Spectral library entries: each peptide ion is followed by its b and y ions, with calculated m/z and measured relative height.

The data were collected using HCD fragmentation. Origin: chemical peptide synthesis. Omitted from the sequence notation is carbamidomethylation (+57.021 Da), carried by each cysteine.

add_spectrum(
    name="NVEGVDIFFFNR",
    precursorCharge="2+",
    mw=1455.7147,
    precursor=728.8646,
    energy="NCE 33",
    peakList=[(175.119, 160, "y1"), (214.119, 759, "b2"), (289.162, 100, "y2"), (343.161, 300, "b3"), (400.183, 220, "b4"), (436.230, 240, "y3"), (499.251, 40, "b5"), (583.299, 400, "y4"), (614.278, 40, "b6"), (727.362, 20, "b7"), (730.367, 729, "y5"), (843.451, 529, "y6"), (958.478, 879, "y7"), (1057.547, 170, "y8"), (1114.568, 919, "y9"), (1243.611, 999, "y10")]
)

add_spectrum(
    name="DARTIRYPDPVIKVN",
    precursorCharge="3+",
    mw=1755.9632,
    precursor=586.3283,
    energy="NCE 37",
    peakList=[(133.061, 130, "y1"), (187.071, 10, "b2"), (232.129, 50, "y2"), (357.206, 40, "b6++"), (360.224, 40, "y3"), (438.738, 10, "b7++"), (487.264, 240, "b8++"), (544.778, 999, "b9++"), (593.304, 60, "b10++"), (642.838, 250, "b11++"), (669.429, 30, "y6"), (699.380, 160, "b12++"), (707.906, 80, "y12++"), (763.428, 180, "b13++"), (1088.548, 20, "b9")]
)

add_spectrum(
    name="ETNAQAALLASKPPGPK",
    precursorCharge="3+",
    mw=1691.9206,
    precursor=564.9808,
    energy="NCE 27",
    peakList=[(231.098, 100, "b2"), (345.140, 30, "b3"), (355.713, 20, "y7++"), (391.232, 70, "y8++"), (416.178, 30, "b4"), (447.774, 110, "y9++"), (495.293, 170, "y5"), (504.316, 140, "y10++"), (539.835, 350, "y11++"), (575.353, 999, "y12++"), (623.388, 50, "y6"), (639.382, 669, "y13++"), (674.901, 360, "y14++"), (686.310, 10, "b7"), (710.420, 130, "y7"), (731.922, 360, "y15++"), (781.457, 180, "y8"), (782.446, 100, "y16++"), (799.394, 10, "b8"), (894.541, 90, "y9"), (1007.625, 30, "y10"), (1078.662, 20, "y11"), (1149.699, 10, "y12")]
)

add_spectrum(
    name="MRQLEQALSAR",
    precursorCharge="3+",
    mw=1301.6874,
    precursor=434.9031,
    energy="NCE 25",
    peakList=[(175.119, 90, "y1"), (208.607, 30, "b3++"), (223.640, 100, "y4++"), (246.156, 120, "y2"), (259.158, 20, "y5++"), (265.149, 40, "b4++"), (288.149, 70, "b2"), (323.188, 30, "y6++"), (329.671, 220, "b5++"), (333.188, 959, "y3"), (393.700, 240, "b6++"), (416.207, 260, "b3"), (429.219, 190, "b7++"), (446.272, 999, "y4"), (485.761, 40, "b8++"), (517.309, 939, "y5"), (529.292, 460, "b4"), (586.331, 60, "y10++"), (645.368, 420, "y6"), (658.334, 579, "b5"), (774.410, 40, "y7"), (786.393, 200, "b6"), (857.430, 230, "b7")]
)

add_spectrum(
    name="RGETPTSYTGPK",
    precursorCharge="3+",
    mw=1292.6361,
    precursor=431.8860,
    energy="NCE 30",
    peakList=[(147.113, 60, "y1"), (214.130, 80, "b2"), (244.166, 180, "y2"), (301.187, 280, "y3"), (321.664, 10, "b6++"), (343.172, 410, "b3"), (402.235, 380, "y4"), (425.719, 70, "y8++"), (444.220, 999, "b4"), (565.298, 220, "y5"), (642.321, 30, "b6"), (652.330, 559, "y6"), (729.353, 20, "b7"), (753.378, 270, "y7"), (850.430, 60, "y8")]
)

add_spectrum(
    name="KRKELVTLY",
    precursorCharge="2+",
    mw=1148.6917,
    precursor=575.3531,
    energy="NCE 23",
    peakList=[(182.081, 40, "y1"), (295.165, 80, "y2"), (377.750, 20, "b6++"), (396.213, 30, "y3"), (428.274, 110, "b7++"), (484.816, 999, "b8++"), (655.425, 20, "b5"), (754.493, 130, "b6"), (855.541, 60, "b7"), (968.625, 20, "b8")]
)

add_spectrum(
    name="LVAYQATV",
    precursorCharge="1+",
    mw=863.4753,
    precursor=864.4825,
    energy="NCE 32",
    peakList=[(118.086, 30, "y1"), (213.160, 679, "b2"), (219.134, 100, "y2"), (284.197, 999, "b3"), (290.171, 30, "y3"), (418.230, 110, "y4"), (447.260, 160, "b4"), (575.319, 90, "b5"), (581.293, 20, "y5"), (646.356, 120, "b6"), (747.404, 20, "b7")]
)

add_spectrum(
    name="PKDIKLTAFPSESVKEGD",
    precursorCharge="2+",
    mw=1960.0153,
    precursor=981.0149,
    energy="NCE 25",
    peakList=[(226.155, 285, "b2"), (341.182, 285, "b3"), (448.204, 571, "y4"), (454.266, 285, "b4"), (582.361, 285, "b5"), (634.304, 143, "y6"), (695.445, 428, "b6"), (757.417, 143, "b14++"), (810.928, 285, "y15++"), (821.464, 571, "b15++"), (867.530, 571, "b8"), (885.985, 999, "b16++"), (914.496, 571, "b17++"), (947.432, 999, "y9"), (1014.598, 999, "b9"), (1094.500, 571, "y10"), (1165.537, 285, "y11"), (1266.585, 285, "y12"), (1379.669, 285, "y13")]
)

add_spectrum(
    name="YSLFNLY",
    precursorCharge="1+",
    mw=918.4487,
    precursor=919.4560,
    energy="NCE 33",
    peakList=[(251.103, 999, "b2"), (295.165, 807, "y2"), (364.187, 845, "b3"), (511.255, 307, "b4"), (625.298, 577, "b5"), (738.382, 807, "b6")]
)

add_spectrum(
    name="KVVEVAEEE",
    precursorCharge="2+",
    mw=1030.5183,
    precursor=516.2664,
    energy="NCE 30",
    peakList=[(148.060, 999, "y1"), (228.171, 30, "b2"), (277.103, 250, "y2"), (313.697, 30, "b6++"), (327.239, 150, "b3"), (378.219, 20, "b7++"), (406.146, 50, "y3"), (456.282, 140, "b4"), (477.183, 100, "y4"), (555.350, 400, "b5"), (576.251, 30, "y5"), (626.387, 330, "b6"), (705.294, 10, "y6"), (755.430, 549, "b7"), (884.472, 350, "b8")]
)